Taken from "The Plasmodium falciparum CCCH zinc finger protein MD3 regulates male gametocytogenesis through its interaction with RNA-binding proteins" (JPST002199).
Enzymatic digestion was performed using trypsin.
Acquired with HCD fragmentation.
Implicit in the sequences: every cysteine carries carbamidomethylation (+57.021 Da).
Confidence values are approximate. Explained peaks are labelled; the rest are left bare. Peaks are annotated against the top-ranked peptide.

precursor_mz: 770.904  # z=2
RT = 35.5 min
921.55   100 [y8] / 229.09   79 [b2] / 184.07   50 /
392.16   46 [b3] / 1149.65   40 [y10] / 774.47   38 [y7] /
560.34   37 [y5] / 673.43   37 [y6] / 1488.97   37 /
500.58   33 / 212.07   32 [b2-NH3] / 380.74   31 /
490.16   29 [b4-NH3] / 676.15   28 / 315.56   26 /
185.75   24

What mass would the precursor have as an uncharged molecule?
A neutral mass of 1539.793 Da follows from (m/z − 1.00728) × 2.

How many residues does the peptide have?
Its length is 13 residues.

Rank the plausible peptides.
NNYDIFTLGDIKK, 99%